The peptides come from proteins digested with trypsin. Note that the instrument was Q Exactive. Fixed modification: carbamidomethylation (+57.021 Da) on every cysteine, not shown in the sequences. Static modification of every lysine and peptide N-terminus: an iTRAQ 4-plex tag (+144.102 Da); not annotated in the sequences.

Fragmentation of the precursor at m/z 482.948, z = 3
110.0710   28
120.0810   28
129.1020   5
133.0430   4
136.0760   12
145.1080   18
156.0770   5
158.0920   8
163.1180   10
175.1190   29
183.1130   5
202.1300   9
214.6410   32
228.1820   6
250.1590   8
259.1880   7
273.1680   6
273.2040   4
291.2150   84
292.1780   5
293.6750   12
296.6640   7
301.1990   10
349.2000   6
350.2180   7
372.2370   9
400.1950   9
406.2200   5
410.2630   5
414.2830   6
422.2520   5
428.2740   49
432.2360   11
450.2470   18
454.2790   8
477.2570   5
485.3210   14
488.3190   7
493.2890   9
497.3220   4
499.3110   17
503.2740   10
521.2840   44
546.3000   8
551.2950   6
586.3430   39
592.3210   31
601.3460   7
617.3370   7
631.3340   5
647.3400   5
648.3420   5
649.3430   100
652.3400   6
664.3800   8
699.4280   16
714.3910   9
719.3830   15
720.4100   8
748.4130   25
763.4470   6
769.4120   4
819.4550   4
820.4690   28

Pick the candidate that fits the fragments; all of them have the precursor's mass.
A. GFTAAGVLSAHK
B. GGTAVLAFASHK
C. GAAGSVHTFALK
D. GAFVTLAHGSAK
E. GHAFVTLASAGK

A, namely GFTAAGVLSAHK.

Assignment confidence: 99%
Marked peaks:
imm. H: 110.0710
imm. F: 120.0810
cleaved tag: 145.1080
b1: 202.1300
y2++: 214.6410
y3++: 250.1590
y1-H2O: 273.2040
y1: 291.2150
y4++: 293.6750
b2: 349.2000
y5++: 350.2180
y2-H2O: 410.2630
a3: 422.2520
y2: 428.2740
b3-H2O: 432.2360
b3: 450.2470
a4: 493.2890
y3: 499.3110
b4-H2O: 503.2740
b4: 521.2840
y4: 586.3430
b5: 592.3210
b6-H2O: 631.3340
b6: 649.3430
y5: 699.4280
b7: 748.4130